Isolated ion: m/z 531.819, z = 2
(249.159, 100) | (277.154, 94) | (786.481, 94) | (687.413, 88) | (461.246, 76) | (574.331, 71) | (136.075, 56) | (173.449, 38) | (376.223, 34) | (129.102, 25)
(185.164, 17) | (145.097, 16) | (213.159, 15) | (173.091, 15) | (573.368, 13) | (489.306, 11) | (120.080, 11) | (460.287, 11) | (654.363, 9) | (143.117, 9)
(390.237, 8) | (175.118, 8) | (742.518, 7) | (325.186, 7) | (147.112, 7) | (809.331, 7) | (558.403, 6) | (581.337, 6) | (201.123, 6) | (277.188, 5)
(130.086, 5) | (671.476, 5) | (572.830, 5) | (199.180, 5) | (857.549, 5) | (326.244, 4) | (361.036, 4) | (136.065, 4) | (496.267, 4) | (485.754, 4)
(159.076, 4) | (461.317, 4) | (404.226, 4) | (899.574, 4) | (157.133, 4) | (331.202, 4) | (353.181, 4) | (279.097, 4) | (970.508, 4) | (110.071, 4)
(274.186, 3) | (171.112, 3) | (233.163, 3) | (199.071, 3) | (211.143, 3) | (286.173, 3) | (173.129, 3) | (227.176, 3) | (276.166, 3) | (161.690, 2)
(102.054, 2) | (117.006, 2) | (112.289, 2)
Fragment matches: 175.12 (y1) | 276.17 (y2) | 404.23 (y3) | 461.25 (y4) | 574.33 (y5) | 687.41 (y6) | 786.48 (y7) | 899.57 (y8) | 277.15 (b2) | 376.22 (b3) | 489.31 (b4) | 249.16 (a2) | 143.12 (internal-IG-CO) | 171.11 (internal-IG) | 185.16 (internal-IV-CO) | 199.18 (internal-LI-CO) | 213.16 (internal-IV) | 227.18 (internal-LI) | 326.24 (internal-IVL) | 136.08 (Imm-Y)
Suggested sequence: YIVLIGQTR (favoured, 65%); YLVLIGQTR (outside chance, 35%)
Neutral mass: 1061.623 Da

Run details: Experimental condition: material: cell lysate; treatment: vehicle (DMSO); time: 4 h. Digestion of the proteins employed trypsin. Analysis was carried out on Orbitrap Fusion.